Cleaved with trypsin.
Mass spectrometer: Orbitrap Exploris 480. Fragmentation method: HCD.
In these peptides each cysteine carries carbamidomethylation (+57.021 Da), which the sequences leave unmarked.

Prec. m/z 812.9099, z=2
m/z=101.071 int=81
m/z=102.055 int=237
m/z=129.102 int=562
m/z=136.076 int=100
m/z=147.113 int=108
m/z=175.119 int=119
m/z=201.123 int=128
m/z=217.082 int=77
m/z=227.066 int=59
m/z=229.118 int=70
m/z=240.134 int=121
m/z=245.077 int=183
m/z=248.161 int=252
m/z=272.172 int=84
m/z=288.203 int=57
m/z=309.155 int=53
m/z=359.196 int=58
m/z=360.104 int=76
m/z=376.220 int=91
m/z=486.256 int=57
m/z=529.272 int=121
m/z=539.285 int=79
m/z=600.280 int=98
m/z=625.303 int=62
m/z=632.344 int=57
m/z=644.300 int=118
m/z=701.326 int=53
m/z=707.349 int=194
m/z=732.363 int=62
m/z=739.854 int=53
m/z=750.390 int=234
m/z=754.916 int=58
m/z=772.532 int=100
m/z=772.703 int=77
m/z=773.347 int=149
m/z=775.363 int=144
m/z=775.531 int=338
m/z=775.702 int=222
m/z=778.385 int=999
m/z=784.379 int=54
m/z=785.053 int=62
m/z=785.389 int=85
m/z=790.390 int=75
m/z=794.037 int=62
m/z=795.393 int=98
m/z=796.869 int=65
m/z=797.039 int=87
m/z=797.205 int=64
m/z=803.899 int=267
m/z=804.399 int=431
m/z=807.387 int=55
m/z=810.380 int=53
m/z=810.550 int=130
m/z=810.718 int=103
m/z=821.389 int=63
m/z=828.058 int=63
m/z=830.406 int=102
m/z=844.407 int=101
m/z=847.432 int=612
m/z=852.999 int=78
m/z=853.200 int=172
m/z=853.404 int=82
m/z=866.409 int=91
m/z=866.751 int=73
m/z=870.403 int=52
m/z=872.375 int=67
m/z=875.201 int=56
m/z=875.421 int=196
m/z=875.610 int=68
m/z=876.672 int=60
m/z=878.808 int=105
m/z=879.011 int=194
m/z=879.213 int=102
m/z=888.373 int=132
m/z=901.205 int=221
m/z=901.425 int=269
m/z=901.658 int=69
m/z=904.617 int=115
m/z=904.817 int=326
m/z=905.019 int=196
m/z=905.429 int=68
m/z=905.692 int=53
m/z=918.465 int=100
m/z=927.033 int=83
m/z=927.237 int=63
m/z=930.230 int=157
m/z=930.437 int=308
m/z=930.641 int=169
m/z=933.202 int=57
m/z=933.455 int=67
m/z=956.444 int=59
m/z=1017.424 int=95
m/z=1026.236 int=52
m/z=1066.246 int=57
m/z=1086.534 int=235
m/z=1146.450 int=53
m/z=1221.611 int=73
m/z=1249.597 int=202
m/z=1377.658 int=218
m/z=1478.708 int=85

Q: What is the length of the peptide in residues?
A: Residues: 14.

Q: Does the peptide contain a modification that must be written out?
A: No reportable modification.

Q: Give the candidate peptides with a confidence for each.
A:
1) RTSQAYAPPNYQTK (0.99)

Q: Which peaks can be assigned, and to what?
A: 147.113 y1, 248.161 y2, 376.220 y3, 539.285 y4, 847.432 y7, 918.465 y8, 707.349 b6, 778.385 b7, 1086.534 b10, 1249.597 b11, 625.303 b11^2+, 1377.658 b12, 1478.708 b13, 739.854 b13^2+, 129.102 y1-18, 359.196 y3-17, 732.363 y6-18, 830.406 y7-17, 750.390 a7, 1221.611 a11, 803.899 prec-18^2+, 804.399 prec-17^2+, 309.155 internal PPN, 600.280 internal PPNYQ, 701.326 internal PPNYQT, 101.071 Imm-Q, 136.076 Imm-Y